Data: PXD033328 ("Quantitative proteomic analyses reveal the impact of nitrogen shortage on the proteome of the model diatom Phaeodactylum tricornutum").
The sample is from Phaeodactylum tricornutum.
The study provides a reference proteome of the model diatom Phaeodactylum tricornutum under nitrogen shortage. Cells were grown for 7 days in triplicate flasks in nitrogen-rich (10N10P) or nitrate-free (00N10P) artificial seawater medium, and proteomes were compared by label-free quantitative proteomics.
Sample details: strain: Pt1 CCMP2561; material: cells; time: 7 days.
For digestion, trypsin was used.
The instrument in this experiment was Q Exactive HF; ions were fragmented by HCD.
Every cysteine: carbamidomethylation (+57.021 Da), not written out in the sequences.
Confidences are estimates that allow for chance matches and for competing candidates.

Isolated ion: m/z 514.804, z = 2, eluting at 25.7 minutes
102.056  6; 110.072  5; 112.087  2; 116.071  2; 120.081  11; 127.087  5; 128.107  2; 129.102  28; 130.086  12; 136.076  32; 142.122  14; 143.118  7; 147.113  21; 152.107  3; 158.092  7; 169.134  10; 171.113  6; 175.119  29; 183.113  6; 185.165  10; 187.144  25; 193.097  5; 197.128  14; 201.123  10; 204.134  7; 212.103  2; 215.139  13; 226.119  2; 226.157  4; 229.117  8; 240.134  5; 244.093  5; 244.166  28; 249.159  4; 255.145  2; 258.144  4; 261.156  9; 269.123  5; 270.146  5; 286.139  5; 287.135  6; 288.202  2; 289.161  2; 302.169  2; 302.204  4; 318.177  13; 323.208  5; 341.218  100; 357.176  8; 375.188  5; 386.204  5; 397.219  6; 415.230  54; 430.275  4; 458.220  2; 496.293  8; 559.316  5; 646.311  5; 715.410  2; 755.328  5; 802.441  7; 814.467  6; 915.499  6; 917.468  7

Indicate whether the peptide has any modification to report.
No, none to report.

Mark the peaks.
147.113 → y1 +K
244.166 → y2 +P
341.218 → y3 +P
814.467 → y8
215.139 → b2 +IT
302.169 → b3 +S
129.102 → y1-H2O
130.086 → y1-NH3
323.208 → y3-H2O
197.128 → b2-H2O
458.220 → b5-H2O
187.144 → a2
375.188 → SSSL internal

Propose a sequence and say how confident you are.
ITSSSLVPPK
Confidence in the match: 0.99
Probable second peptide in the scan: IDSGVEAIAR (2+, m/z 515.78): y1 175.119, b2 229.117, y4 430.275, y5 559.316, y7 715.410, y8 802.441, y9 917.468